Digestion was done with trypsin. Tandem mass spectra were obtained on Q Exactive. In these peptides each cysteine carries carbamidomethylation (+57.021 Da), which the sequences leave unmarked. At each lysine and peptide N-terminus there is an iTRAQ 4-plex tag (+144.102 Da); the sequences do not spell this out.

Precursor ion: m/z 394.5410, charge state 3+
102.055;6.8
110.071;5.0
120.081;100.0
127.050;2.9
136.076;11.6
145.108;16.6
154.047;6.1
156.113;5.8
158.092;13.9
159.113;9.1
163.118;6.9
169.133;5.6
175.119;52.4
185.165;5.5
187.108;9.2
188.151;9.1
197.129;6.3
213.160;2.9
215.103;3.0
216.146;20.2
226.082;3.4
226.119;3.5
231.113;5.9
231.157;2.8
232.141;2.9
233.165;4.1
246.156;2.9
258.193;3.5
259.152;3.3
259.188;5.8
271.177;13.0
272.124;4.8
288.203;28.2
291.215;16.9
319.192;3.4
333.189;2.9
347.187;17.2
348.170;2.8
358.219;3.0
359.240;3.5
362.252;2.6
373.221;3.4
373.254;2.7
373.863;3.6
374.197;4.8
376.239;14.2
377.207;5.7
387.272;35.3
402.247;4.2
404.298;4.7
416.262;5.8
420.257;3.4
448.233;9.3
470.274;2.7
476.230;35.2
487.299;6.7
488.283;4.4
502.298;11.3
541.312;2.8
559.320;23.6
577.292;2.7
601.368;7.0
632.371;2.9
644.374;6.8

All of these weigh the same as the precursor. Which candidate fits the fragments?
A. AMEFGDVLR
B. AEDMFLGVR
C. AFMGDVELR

Option A, AMEFGDVLR. A count of matched b and y ions gives 8 for A, 2 for B and 3 for C.

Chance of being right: 99%
Peaks accounted for:
m/z 102.055: imm(E)
m/z 120.081: imm(F)
m/z 145.108: whole tag
m/z 158.092: y1-17
m/z 175.119: y1
m/z 185.165: int VL-28
m/z 187.108: int DV-28
m/z 188.151: a1
m/z 213.160: int VL
m/z 215.103: int DV
m/z 216.146: b1
m/z 271.177: y2-17
m/z 272.124: int GDV
m/z 288.203: y2
m/z 319.192: a2
m/z 347.187: b2
m/z 387.272: y3
m/z 448.233: a3
m/z 476.230: b3
m/z 502.298: y4
m/z 541.312: y5-18
m/z 559.320: y5